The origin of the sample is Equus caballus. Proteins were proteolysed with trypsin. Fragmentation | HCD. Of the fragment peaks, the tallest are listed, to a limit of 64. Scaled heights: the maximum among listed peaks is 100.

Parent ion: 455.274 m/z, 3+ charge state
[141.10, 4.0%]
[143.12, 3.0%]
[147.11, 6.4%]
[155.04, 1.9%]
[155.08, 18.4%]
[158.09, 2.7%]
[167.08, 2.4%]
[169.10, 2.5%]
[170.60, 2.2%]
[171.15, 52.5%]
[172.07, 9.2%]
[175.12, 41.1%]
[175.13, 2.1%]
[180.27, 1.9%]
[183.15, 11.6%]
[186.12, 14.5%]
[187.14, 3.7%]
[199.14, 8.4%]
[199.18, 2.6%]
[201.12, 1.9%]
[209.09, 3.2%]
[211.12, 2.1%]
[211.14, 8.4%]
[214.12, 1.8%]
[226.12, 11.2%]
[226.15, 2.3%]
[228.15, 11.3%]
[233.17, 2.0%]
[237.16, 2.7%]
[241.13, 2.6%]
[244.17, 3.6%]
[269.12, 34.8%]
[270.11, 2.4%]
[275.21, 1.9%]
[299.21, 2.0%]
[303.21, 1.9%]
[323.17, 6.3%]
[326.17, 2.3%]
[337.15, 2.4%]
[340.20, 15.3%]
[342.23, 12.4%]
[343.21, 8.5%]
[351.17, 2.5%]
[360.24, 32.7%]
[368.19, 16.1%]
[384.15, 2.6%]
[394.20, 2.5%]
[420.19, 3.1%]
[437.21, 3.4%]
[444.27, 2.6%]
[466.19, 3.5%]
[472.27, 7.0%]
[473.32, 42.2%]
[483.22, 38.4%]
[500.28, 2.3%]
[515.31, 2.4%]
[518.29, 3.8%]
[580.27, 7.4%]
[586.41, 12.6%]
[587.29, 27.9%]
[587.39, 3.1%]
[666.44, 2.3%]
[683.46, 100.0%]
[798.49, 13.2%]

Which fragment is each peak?
155.08 internal PG, 158.09 y1-NH3, 171.15 a2, 172.07 internal GN, 175.12 y1, 183.15 internal PL-CO, 186.12 internal GK, 199.14 b2, 211.14 internal PL, 214.12 internal NV, 237.16 y4++, 269.12 internal PGN, 299.21 internal LGK, 303.21 y2, 342.23 y6++, 343.21 y3-NH3, 360.24 y3, 368.19 internal VPGN, 473.32 y4, 483.22 internal PGNVD, 580.27 internal PGNVDP, 586.41 y5, 683.46 y6, 798.49 y7

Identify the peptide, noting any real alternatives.
VVPGNVDPLLGKR
Est. probability: 99%